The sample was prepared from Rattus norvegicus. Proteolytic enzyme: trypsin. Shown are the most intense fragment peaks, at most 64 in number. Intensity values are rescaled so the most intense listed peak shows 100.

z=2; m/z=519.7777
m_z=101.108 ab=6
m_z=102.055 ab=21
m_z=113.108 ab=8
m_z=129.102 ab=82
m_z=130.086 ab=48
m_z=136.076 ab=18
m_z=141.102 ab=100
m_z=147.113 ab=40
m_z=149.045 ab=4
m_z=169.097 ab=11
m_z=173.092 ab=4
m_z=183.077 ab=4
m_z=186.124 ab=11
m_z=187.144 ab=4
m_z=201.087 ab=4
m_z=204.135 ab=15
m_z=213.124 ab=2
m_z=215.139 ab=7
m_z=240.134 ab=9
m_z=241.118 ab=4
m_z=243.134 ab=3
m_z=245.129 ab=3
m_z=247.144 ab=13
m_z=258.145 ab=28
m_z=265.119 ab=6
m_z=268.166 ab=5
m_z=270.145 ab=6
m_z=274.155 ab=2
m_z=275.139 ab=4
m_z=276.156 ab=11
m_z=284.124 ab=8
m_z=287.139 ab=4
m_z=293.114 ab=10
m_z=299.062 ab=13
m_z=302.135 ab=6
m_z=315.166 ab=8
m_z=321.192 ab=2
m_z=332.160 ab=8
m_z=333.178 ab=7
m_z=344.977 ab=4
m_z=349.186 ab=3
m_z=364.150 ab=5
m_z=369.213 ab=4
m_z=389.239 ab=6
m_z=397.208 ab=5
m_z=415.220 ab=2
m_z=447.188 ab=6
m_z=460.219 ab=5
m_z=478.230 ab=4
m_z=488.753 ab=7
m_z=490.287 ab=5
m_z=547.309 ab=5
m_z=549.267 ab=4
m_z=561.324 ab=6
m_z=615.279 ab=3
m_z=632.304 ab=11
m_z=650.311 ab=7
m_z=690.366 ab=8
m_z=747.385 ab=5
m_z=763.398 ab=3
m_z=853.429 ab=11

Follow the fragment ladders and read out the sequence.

The uncharged mass of the precursor at m/z 519.7777 (2+) is 1037.541 Da.

y ions in order from the C-terminus, measured from water plus a proton (19.018):
y1 147.113: +128.095 = K
y2 276.156: +129.043 = E
y3 389.239: +113.083 = L/I
y4 490.287: +101.048 = T
y5 561.324: +71.037 = A
y6 690.366: +129.042 = E
y7 853.429: +163.063 = Y
Spacing between the final y ion and MH+: 185.12 = K with the terminal +57.02

Reading the b ions from the N-terminus, with a proton (1.007) as the start:
b1 186.124: +185.117 = K with the terminal +57.02
b2 349.186: +163.062 = Y
b3 478.230: +129.044 = E
b4 549.267: +71.037 = A
b5 650.311: +101.044 = T
b6 763.398: +113.087 = L/I
Mass difference, last b ion to MH+ minus H2O: 257.14 = a gap that could be E + K, or R + T

The sequence assigned to this spectrum is [Carbamidomethyl]-KYEATLEK, and its computed mass is 1037.539 Da. The mass differences alone cannot distinguish L from I.

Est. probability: 85%
Close rivals: K[Carbamidomethyl]YEATLEK (confidence 5%)
Peak labels for the leading candidate: 147.113 y1+, 276.156 y2+, 389.239 y3+, 490.287 y4+, 561.324 y5+, 690.366 y6+, 853.429 y7+, 186.124 b1+, 349.186 b2+, 478.230 b3+, 549.267 b4+, 275.139 b4++, 650.311 b5+, 763.398 b6+, 129.102 y1-H2O+, 130.086 y1-NH3+, 258.145 y2-H2O+, 332.160 b2-NH3+, 460.219 b3-H2O+, 632.304 b5-H2O+, 321.192 a2+, 284.124 int(EAT-H2O), 302.135 int(EAT), 364.150 int(YEA), 415.220 int(EATL), 101.108 imm K, 102.055 imm E, 136.076 imm Y